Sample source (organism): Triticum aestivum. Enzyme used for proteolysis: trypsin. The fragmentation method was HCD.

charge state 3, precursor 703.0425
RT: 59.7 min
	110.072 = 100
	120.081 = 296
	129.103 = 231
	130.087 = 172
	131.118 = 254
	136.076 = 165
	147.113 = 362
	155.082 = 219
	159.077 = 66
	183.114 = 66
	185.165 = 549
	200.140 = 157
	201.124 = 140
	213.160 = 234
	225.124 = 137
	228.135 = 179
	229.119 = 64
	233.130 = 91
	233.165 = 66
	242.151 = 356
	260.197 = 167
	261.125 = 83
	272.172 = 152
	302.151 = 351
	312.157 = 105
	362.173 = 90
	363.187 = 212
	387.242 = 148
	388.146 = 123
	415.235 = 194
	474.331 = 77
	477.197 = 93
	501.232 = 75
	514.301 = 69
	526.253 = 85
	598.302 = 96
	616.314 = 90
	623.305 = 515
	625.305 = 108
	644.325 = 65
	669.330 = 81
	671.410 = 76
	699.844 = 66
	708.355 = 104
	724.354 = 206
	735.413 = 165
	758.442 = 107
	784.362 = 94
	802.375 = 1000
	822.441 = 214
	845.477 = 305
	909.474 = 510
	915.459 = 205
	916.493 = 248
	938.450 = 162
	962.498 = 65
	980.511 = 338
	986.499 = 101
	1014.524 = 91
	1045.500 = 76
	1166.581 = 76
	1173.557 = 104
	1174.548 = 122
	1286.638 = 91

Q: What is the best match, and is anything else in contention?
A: {"VLPGFLGGSADLASSNM(ox)TLLK": "strong", "VIPGFLGGSADLASSNM(ox)TLLK": "very weak"}

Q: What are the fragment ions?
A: y1 (147.11), y2 (260.20), y4 (474.33), y6 (735.41), y7 (822.44), y8 (909.47), y9 (980.51), b2 (213.16), b5 (514.30), b11 (1014.52), y1-H2O (129.10), y1-NH3 (130.09), y6-CH4SO (671.41), y7-CH4SO (758.44), y8-CH4SO (845.48), y9-H2O (962.50), a2 (185.17), LGG internal (228.14), PGF internal (302.15), M(ox)TL internal (362.17), LPGF internal (415.24), imm(F) (120.08)

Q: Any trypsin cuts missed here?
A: None.

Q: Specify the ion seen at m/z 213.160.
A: m/z 213.160 is assigned as b2, that is, the first 2 residues (VL), charge 1+.

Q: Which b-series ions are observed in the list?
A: b2, b5 and b11.

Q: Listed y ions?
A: y1, y2, y4, y6, y7, y8 and y9.